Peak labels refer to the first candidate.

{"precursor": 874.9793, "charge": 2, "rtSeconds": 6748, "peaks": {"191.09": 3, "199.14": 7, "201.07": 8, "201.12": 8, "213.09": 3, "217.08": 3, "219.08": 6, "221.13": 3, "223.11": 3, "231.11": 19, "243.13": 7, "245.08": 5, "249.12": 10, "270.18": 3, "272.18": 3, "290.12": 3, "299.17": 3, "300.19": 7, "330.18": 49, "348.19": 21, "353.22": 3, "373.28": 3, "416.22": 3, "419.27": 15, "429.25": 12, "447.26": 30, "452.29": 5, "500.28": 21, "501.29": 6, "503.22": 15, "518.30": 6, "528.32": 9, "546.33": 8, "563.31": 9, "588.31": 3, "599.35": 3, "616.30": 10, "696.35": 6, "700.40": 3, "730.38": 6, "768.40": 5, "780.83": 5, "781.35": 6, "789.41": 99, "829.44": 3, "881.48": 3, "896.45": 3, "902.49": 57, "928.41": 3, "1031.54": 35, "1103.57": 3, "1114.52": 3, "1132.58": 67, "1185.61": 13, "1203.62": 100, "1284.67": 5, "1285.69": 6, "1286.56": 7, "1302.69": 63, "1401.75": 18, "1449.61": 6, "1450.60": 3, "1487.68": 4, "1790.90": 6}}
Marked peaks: 563.31 y(5), 789.41 y(7), 902.49 y(8), 1031.54 y(9), 1132.58 y(10), 1203.62 y(11), 1302.69 y(12), 1401.75 y(13), 249.12 b(2), 348.19 b(3), 447.26 b(4), 546.33 b(5), 1185.61 y(11)-H2O, 1284.67 y(12)-H2O, 231.11 b(2)-H2O, 330.18 b(3)-H2O, 429.25 b(4)-H2O, 528.32 b(5)-H2O, 599.35 b(6)-H2O, 700.40 b(7)-H2O, 829.44 b(8)-H2O, 221.13 a(2), 419.27 a(4), 199.14 internal VV, 201.12 internal TV, 217.08 internal ES, 243.13 internal Q(+0.98)L, 270.18 internal VVA, 300.19 internal TVV
Candidates, best first: {"FTVVVATQ(+0.98)LPESTSLR": 0.99}
PTMs: deamidation on Q8
Matched intensity: 79%
Bonds covered: 9 of 15
Species: Homo sapiens
Order not fixed by the main ion series: F1-T2, P10-E11, S12-R16

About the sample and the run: Sample species: Homo sapiens. Conditions of this sample: run type: fraction series; material: cell lysate tryptic digest; method: 2D SCX-RP UHPLC-MS/MS, long gradients; fraction: SCX 20 mM salt step. The sample was digested using trypsin. Fragment ions were generated by HCD.